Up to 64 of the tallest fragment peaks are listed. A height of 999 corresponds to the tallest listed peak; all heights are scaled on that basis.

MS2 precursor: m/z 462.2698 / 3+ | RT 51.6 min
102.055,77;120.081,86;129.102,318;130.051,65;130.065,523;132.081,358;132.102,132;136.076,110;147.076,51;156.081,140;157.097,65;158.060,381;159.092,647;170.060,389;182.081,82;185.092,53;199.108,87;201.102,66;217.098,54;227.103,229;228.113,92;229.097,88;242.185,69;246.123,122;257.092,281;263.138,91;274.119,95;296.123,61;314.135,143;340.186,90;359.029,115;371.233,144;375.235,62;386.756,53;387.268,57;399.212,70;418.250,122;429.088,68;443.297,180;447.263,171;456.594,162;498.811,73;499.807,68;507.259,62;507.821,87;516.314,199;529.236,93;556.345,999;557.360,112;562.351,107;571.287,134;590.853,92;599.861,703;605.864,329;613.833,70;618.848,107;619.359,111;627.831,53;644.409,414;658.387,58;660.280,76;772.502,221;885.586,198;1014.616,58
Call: WSPELKKERVL (0.99)
Molecular formula: C64H105N17O17; Theoretical neutral mass: 1383.7874 Da; Precursor error: +0.1 ppm; Explained intensity: 51%; Backbone bonds with an ion: 9 of 10; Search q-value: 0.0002; From protein: ERC protein 2 (ERC2, O15083); Measured neutral mass: 1383.788 Da; Stretches of unproven order: R9-V10
Ion assignments: 556.345 y9^2+, 599.861 y10^2+, 159.092 immonium W, 644.409 y5, 227.103 int PE, 772.502 y6, 516.314 y4, 885.586 y7, 443.297 y7^2+, 456.594 parent-17^3+, 371.233 y9^3+, 314.135 int SPE, 132.102 y1, 246.123 a2, 274.119 b2, 590.853 y10-18^2+, 340.186 int PEL, 199.108 int PE-28, 507.821 y8^2+, 102.055 immonium E, 498.811 y8-18^2+, 242.185 int LK, 157.097 int SP-28, 296.123 int SPE-18, 387.268 y3, 386.756 y6^2+, 185.092 int SP

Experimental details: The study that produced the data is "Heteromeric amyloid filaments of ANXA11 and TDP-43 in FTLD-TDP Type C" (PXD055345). Taxonomy: Homo sapiens. Sample details: material: prefrontal cortex, sarkosyl-insoluble filament extract; clinical group: FTLD-TDP type C; extract: sarkosyl-insoluble, chymotrypsin digest; fraction: 1. Proteins were cut into peptides with chymotrypsin. Spectra were acquired by HCD fragmentation; the instrument was Q Exactive Plus.